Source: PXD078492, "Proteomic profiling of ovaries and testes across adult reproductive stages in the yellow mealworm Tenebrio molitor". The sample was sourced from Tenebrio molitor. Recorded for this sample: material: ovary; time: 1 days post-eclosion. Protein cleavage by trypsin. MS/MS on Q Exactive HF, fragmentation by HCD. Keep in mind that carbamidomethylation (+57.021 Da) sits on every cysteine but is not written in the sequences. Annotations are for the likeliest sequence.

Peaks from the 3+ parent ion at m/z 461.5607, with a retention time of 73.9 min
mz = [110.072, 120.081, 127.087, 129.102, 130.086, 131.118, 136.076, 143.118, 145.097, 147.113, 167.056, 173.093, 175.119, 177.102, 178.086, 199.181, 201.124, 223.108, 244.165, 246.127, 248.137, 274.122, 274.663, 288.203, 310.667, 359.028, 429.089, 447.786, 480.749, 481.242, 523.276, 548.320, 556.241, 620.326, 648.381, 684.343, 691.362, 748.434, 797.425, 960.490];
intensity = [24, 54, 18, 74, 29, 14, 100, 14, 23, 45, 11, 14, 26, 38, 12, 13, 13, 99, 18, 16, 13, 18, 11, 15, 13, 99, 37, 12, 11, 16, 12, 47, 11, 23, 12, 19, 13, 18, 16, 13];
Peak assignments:
- 129.102: y1-18
- 130.086: y1-17
- 136.076: imm(Y)
- 147.113: y1
- 223.108: a2
- 480.749: y7^2+
- 556.241: y4
- 684.343: y5
- 797.425: y6
- 960.490: y7
Top candidate: SYTAYLKDYMK [99%]
Explained intensity: 38% | Backbone bonds with an ion: 5 of 10 | Protein match: Protein spire (GEV33_012537, A0A8J6H923) | Protein positions: 66-76